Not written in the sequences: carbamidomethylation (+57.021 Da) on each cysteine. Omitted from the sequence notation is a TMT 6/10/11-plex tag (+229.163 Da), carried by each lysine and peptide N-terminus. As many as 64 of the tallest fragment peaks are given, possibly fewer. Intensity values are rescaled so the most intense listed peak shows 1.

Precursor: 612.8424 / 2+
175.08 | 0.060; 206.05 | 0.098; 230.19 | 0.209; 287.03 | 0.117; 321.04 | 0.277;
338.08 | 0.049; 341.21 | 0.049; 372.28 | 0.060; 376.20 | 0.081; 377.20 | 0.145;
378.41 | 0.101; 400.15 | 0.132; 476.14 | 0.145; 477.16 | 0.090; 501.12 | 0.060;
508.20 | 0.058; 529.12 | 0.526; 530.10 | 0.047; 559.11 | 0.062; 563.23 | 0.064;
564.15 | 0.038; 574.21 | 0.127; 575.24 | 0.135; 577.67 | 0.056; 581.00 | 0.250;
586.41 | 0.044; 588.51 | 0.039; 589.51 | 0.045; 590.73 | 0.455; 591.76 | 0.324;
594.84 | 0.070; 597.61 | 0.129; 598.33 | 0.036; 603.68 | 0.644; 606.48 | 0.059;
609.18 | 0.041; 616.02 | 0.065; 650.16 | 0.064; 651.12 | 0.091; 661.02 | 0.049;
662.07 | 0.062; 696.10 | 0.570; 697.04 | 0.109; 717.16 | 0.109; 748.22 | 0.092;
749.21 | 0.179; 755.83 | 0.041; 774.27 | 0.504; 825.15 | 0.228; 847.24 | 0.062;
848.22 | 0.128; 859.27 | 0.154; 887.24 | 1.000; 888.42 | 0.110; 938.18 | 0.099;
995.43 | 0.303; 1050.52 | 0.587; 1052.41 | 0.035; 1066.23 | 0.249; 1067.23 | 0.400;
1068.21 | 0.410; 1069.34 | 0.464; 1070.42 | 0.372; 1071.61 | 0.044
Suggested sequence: GLESTGIYR
Confidence: confident
Other possibilities: none
Mods: only the fixed ones | Error: -0.9 ppm | Intensity explained: 48% | Cleavages seen: 8 of 8 | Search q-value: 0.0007 | Protein match: Rho GTPase-activating protein 23 (Arhgap23, Q69ZH9) | Position in protein: 930-938 | Species: Mus musculus | Residues the ladder does not order: none
Annotation:
y1	175.08
b1	287.03
y2-NH3	321.04
y2	338.08
a2	372.28
b2	400.15
a3	501.12
y4	508.20
b3	529.12
b3 M+1	530.10
b4-H2O	598.33
prec-H2O^2	603.68
y5	609.18
b4	616.02
y6	696.10
y6 M+1	697.04
b5	717.16
b6	774.27
y7	825.15
b7	887.24
b7 M+1	888.42
y8	938.18
b8	1050.52

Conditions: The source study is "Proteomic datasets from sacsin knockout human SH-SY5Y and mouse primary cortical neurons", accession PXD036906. The sample was obtained from Mus musculus. Enzyme used for proteolysis: trypsin. Fragmented using CID. Expect fragment mass errors of up to 0.5 m/z.